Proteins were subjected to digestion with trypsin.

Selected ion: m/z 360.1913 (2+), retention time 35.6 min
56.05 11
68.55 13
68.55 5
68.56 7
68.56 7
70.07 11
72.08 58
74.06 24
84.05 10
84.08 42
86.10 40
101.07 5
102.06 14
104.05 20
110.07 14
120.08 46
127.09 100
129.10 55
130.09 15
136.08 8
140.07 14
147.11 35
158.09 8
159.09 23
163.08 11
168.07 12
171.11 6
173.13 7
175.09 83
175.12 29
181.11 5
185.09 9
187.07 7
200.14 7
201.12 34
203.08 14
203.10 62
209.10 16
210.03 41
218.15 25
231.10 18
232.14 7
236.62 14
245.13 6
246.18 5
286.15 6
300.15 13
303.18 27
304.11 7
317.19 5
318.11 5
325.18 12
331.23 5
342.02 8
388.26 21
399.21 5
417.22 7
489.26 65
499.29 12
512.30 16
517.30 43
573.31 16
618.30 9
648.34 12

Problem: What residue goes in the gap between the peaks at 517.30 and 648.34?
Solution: A residue mass of 131.04, that of methionine (M), matches the observed gap of 131.04.

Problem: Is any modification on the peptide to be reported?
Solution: Negative.

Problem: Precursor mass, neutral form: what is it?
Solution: In daltons, 718.368, from (m/z − 1.00728) × 2.

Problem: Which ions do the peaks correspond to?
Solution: imm E-H2O at 84.05, imm K-NH3 at 84.08, imm L/I at 86.10, imm E at 102.06, imm M at 104.05, y_1-H2O at 129.10, y_1-NH3 at 130.09, y_1 at 147.11, a_2 at 175.09, y_2-H2O at 200.14, y_2-NH3 at 201.12, b_2 at 203.08, y_2 at 218.15, internal EGL at 300.15, internal MEG at 318.11, y_3 at 331.23, y_4 at 388.26, y_5-H2O at 499.29, y_5 at 517.30, y_6 at 648.34

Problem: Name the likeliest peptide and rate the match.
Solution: AMEGLAK [almost certain]